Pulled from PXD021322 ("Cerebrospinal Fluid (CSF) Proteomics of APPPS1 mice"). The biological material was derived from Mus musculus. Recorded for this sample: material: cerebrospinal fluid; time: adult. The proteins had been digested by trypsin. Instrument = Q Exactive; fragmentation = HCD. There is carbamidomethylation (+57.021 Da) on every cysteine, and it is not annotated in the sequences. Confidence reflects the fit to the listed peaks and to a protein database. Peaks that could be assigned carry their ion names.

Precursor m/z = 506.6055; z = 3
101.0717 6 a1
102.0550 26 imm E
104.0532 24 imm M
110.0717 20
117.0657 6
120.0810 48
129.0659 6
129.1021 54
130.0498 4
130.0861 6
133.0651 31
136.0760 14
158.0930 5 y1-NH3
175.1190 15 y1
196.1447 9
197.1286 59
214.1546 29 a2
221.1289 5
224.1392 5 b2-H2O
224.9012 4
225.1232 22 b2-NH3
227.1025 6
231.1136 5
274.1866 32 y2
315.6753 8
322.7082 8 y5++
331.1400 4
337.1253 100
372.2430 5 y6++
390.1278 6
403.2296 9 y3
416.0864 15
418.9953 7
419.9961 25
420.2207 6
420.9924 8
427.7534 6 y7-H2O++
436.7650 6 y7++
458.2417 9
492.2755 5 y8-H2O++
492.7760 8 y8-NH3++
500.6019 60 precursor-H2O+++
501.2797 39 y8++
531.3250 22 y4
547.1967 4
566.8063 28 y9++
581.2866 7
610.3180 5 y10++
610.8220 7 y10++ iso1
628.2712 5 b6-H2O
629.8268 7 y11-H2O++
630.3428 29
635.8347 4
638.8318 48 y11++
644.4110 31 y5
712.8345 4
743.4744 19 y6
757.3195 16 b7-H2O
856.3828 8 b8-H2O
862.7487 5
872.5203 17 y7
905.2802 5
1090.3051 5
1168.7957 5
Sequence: QLGSMEEVLKEVR [near certain]
Formula: C64H112N18O22S
Precursor error: +1.8 ppm
Share of listed intensity explained: 50%
Cleavages seen: 11 of 12
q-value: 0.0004
Species: Mus musculus
Measured neutral mass: 1516.795 Da